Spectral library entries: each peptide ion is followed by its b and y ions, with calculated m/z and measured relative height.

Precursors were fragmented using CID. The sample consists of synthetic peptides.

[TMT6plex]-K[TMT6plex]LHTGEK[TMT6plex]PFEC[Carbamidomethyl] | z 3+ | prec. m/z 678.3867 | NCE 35
294.218/97 "b1(2+)", 308.091/16 "y2", 350.760/81 "b2(2+)", 419.289/306 "b3(2+)", 455.159/32 "y3",
469.813/129 "b4(2+)", 498.324/64 "b5(2+)", 548.271/32 "y7(2+)", 552.212/242 "y4", 562.845/258 "b6(2+)",
587.428/129 "b1", 598.795/64 "y8(2+)", 667.324/161 "y9(2+)", 700.512/64 "b2", 741.474/387 "b7(2+)",
837.571/113 "b3", 863.535/48 "b9(2+)", 909.470/145 "y5", 928.056/97 "b10(2+)", 938.619/999 "b4",
1038.513/32 "y6", 1095.534/145 "y7", 1124.683/48 "b6", 1196.582/161 "y8", 1333.641/48 "y9",
1446.725/16 "y10"

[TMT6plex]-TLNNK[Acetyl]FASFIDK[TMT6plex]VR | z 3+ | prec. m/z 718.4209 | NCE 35
274.187/50 "y2", 316.226/859 "y3(2+)", 331.218/140 "b1", 373.740/140 "y4(2+)", 421.750/859 "b5(2+)",
430.282/90 "y5(2+)", 444.302/100 "b2", 495.285/60 "b6(2+)", 503.816/70 "y6(2+)", 530.803/60 "b7(2+)",
547.332/160 "y7(2+)", 558.345/240 "b3", 574.319/60 "b8(2+)", 582.851/160 "y8(2+)", 631.445/360 "y3",
647.853/40 "b9(2+)", 656.385/150 "y9(2+)", 672.388/140 "b4", 704.395/60 "b10(2+)", 741.438/70 "y10(2+)",
746.472/260 "y4", 798.459/230 "y11(2+)", 842.493/569 "b5", 855.480/300 "y12(2+)", 859.556/110 "y5",
912.022/420 "y13(2+)", 940.538/450 "b12(2+)", 989.562/999 "b6", 1006.625/350 "y6", 1060.599/260 "b7",
1093.657/250 "y7", 1147.631/120 "b8", 1164.694/250 "y8", 1294.699/40 "b9", 1311.762/100 "y9",
1407.783/70 "b10", 1481.868/10 "y10", 1522.810/440 "b11", 1823.038/20 "y13"

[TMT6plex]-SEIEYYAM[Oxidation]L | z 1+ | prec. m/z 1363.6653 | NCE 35
446.245/90 "b2", 559.329/110 "b3", 688.371/440 "b4", 851.435/609 "b5", 1014.498/879 "b6",
1085.535/999 "b7", 1232.571/440 "b8"

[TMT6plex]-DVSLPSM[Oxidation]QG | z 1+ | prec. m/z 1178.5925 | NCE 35
345.197/100 "b1", 444.266/140 "b2", 531.298/310 "b3", 535.218/140 "y5", 644.382/999 "b4",
648.302/50 "y6", 741.434/40 "b5", 828.466/110 "b6", 834.403/30 "y8", 975.502/100 "b7",
1103.560/230 "b8"

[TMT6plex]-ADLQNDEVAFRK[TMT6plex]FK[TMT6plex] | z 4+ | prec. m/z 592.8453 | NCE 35
301.207/20 "b1", 376.276/30 "y1", 416.234/170 "b2", 418.941/20 "y6(3+)", 440.805/80 "y3(2+)",
451.964/549 "y7(3+)", 494.978/999 "y8(3+)", 518.855/10 "y4(2+)", 523.344/40 "y2", 529.318/110 "b3",
533.320/30 "y9(3+)", 571.335/60 "y10(3+)", 614.021/20 "y11(3+)", 616.012/20 "b12(3+)", 627.908/120 "y6(2+)",
651.716/330 "y12(3+)", 657.377/110 "b4", 665.035/60 "b13(3+)", 677.442/100 "y7(2+)", 690.058/100 "y13(3+)",
741.964/110 "y8(2+)", 771.420/30 "b5", 799.477/80 "y9(2+)", 856.498/150 "y10(2+)", 886.447/290 "b6",
920.528/40 "y11(2+)", 1015.489/110 "b7", 1034.583/20 "y13(2+)"

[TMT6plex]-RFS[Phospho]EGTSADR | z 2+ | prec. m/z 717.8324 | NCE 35
290.146/30 "y2", 361.183/50 "y3", 386.271/200 "b1", 448.215/110 "y4", 533.340/120 "b2",
537.745/10 "b7(2+)", 549.263/10 "y5", 573.263/30 "b8(2+)", 606.284/470 "y6", 630.777/140 "b9(2+)",
700.338/490 "b3", 735.327/270 "y7", 829.381/220 "b4", 886.402/10 "b5", 902.325/90 "y8",
987.450/20 "b6", 1049.394/70 "y9", 1145.519/80 "b8", 1260.546/999 "b9"

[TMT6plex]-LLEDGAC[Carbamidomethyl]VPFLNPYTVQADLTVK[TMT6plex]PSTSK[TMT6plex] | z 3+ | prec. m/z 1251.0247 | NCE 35
374.724/10 "y5(2+)", 376.276/30 "y1", 456.338/50 "b2", 463.308/30 "y2", 553.353/90 "y6(2+)",
564.355/30 "y3", 585.381/70 "b3", 602.887/40 "y7(2+)", 651.387/40 "y4", 653.411/80 "y8(2+)",
700.408/430 "b4", 709.953/220 "y9(2+)", 748.440/729 "y5", 757.429/80 "b5", 767.466/70 "y10(2+)",
802.985/60 "y11(2+)", 828.466/140 "b6", 867.014/80 "y12(2+)", 916.548/80 "y13(2+)", 967.072/50 "y14(2+)",
988.497/300 "b7", 1048.604/20 "y15(2+)", 1087.566/919 "b8", 1097.130/420 "y16(2+)", 1105.698/360 "y6",
1154.152/160 "y17(2+)", 1184.618/30 "b9", 1204.767/160 "y7", 1210.694/70 "y18(2+)", 1284.228/20 "y19(2+)",
1305.814/250 "y8", 1331.687/140 "b10", 1332.754/999 "y20(2+)", 1382.288/110 "y21(2+)", 1418.898/160 "y9",
1444.771/220 "b11", 1462.304/120 "y22(2+)", 1497.822/40 "y23(2+)", 1502.317/839 "b23(2+)", 1526.333/320 "y24(2+)",
1533.925/180 "y10", 1550.843/20 "b24(2+)", 1558.814/470 "b12", 1583.847/100 "y25(2+)", 1594.359/30 "b25(2+)",
1604.962/180 "y11", 1644.883/20 "b26(2+)", 1648.368/70 "y26(2+)", 1688.399/30 "b27(2+)", 1704.910/120 "y27(2+)",
1733.021/160 "y12", 1818.930/40 "b14", 1832.089/80 "y13", 1919.977/20 "b15", 1933.137/70 "y14"

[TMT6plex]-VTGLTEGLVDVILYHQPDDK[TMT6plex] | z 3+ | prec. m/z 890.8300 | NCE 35
329.239/40 "b1", 376.276/250 "y1", 430.286/40 "b2", 484.754/70 "y6(2+)", 487.308/40 "b3",
491.303/220 "y2", 566.285/40 "y7(2+)", 600.392/120 "b4", 606.330/40 "y3", 622.827/50 "y8(2+)",
679.369/30 "y9(2+)", 701.440/80 "b5", 703.382/999 "y4", 728.904/100 "y10(2+)", 786.417/30 "y11(2+)",
830.482/110 "b6", 831.441/180 "y5", 835.951/10 "y12(2+)", 920.525/180 "b15(2+)", 968.500/290 "y6",
984.554/769 "b16(2+)", 985.525/220 "y15(2+)", 1000.588/140 "b8", 1036.049/20 "y16(2+)", 1090.594/130 "b18(2+)",
1092.591/10 "y17(2+)", 1099.656/70 "b9", 1121.102/10 "y18(2+)", 1131.563/180 "y7", 1148.107/180 "b19(2+)",
1171.626/70 "y19(2+)", 1214.683/190 "b10", 1244.647/90 "y8", 1313.751/110 "b11", 1357.731/30 "y9",
1426.835/80 "b12", 1539.920/90 "b13", 1702.983/70 "b14"

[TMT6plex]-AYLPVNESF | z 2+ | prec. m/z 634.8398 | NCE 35
253.118/239 "y2", 301.207/14 "b1", 382.161/42 "y3", 464.271/84 "b2", 496.204/408 "y4",
577.355/999 "b3", 595.272/14 "y5", 674.407/28 "b4", 692.325/830 "y6", 773.476/563 "b5",
805.409/56 "y7", 887.519/169 "b6", 968.472/14 "y8", 1016.561/549 "b7", 1103.593/28 "b8"

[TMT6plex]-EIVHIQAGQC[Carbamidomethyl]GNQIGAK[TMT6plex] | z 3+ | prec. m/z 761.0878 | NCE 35
354.716/150 "b4(2+)", 359.213/60 "b1", 376.276/180 "y1", 411.258/100 "b5(2+)", 447.313/100 "y2",
458.774/10 "y7(2+)", 472.297/80 "b2", 475.287/330 "b6(2+)", 504.334/999 "y3", 510.806/250 "b7(2+)",
539.316/120 "b8(2+)", 571.365/260 "b3", 603.346/200 "b9(2+)", 617.418/420 "y4", 631.330/30 "y10(2+)",
666.848/80 "y11(2+)", 683.361/210 "b10(2+)", 708.424/300 "b4", 711.872/120 "b11(2+)", 730.878/50 "y12(2+)",
745.477/110 "y5", 768.893/70 "b12(2+)", 787.420/70 "y13(2+)", 821.508/260 "b5", 832.922/929 "b13(2+)",
855.949/70 "y14(2+)", 859.520/90 "y6", 889.464/779 "b14(2+)", 905.483/20 "y15(2+)", 916.541/220 "y7",
917.975/180 "b15(2+)", 949.567/160 "b6", 953.494/170 "b16(2+)", 962.025/20 "y16(2+)", 1020.604/90 "b7",
1076.572/160 "y8", 1077.625/110 "b8", 1204.631/20 "y9", 1205.684/70 "b9", 1261.652/80 "y10",
1332.689/70 "y11", 1365.715/20 "b10", 1460.748/10 "y12"

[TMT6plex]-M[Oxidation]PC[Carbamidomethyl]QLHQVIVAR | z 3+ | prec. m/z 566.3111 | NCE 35
173.116/31 "y3(2+)", 175.119/113 "y1", 229.658/21 "y4(2+)", 246.156/124 "y2", 343.221/51 "y6(2+)",
345.224/155 "y3", 377.206/185 "b1", 411.751/350 "y7(2+)", 458.309/350 "y4", 468.293/134 "y8(2+)",
506.749/494 "b6(2+)", 532.322/165 "y9(2+)", 570.778/72 "b7(2+)", 612.338/31 "y10(2+)", 620.312/299 "b8(2+)",
634.289/93 "b3", 660.864/237 "y11(2+)", 676.854/196 "b9(2+)", 685.436/999 "y6", 726.389/206 "b10(2+)",
761.907/278 "b11(2+)", 762.348/443 "b4", 822.494/402 "y7", 875.432/505 "b5", 935.578/62 "y8",
1012.491/41 "b6"

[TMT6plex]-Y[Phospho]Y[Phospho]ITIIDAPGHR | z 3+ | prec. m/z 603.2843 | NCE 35
175.119/40 "y1", 233.630/90 "y4(2+)", 269.148/170 "y5(2+)", 312.178/30 "y2", 326.662/80 "y6(2+)",
369.199/80 "y3", 383.204/360 "y7(2+)", 439.746/190 "y8(2+)", 466.252/819 "y4", 473.200/120 "b1",
490.270/190 "y9(2+)", 537.289/450 "y5", 546.812/150 "y10(2+)", 652.316/999 "y6", 668.326/30 "y11(2+)",
716.230/110 "b2", 765.400/599 "y7", 817.367/150 "b11(2+)", 829.314/260 "b3", 878.484/50 "y8",
930.361/400 "b4", 1043.445/440 "b5", 1156.529/30 "b6", 1271.556/60 "b7", 1342.594/10 "b8"